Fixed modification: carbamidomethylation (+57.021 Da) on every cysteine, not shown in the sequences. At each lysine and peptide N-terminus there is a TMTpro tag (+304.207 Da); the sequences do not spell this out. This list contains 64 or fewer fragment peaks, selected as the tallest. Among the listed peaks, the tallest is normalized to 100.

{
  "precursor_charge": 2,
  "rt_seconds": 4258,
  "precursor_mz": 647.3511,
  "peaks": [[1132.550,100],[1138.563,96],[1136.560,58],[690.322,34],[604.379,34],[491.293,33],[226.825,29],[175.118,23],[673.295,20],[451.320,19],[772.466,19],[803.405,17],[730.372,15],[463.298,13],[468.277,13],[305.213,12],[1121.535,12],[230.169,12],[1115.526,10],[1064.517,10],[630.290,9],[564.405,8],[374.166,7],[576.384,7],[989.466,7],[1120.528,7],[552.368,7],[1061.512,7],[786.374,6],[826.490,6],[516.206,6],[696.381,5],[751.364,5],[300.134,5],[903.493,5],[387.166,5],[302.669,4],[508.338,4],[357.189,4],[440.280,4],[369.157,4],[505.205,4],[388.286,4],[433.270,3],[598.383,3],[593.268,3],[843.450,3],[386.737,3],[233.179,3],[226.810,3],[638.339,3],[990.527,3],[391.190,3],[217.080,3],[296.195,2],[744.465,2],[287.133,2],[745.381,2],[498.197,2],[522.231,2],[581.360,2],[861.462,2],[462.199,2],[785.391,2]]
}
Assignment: WLPAMSER (confidence 99%)
Mods: only the fixed ones
Matched intensity: 35%
Bonds covered: 7 of 7
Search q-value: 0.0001
Protein match: Beta-galactosidase (lacZ, P00722)
Residues: 433-440
Species: Escherichia coli
Peak identities: 175.118 -> y(1) | 287.133 -> y(2)-NH3 | 300.134 -> internal-PAM | 305.213 -> intact tag | 374.166 -> y(3)-NH3 | 387.166 -> internal-PAMS | 391.190 -> y(3) | 463.298 -> a(1) | 491.293 -> b(1) | 505.205 -> y(4)-NH3 | 516.206 -> internal-PAMSE | 522.231 -> y(4) | 576.384 -> a(2) | 593.268 -> y(5) | 604.379 -> b(2) | 638.339 -> prec-H2O++ | 673.295 -> y(6)-NH3 | 690.322 -> y(6) | 744.465 -> a(4) | 772.466 -> b(4) | 785.391 -> y(7)-H2O | 786.374 -> y(7)-NH3 | 803.405 -> y(7) | 903.493 -> b(5) | 990.527 -> b(6)

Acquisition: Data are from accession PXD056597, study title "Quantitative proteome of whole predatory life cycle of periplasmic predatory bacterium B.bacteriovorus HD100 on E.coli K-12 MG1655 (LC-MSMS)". The material is from Bdellovibrio bacteriovorus HD100. Conditions of this sample: strain: HD100 and K-12 MG1655; material: cell pellet; genotype: wild type; medium: Ca/HEPES buffer. Proteolysis: trypsin. Note that the instrument was Orbitrap Fusion Lumos.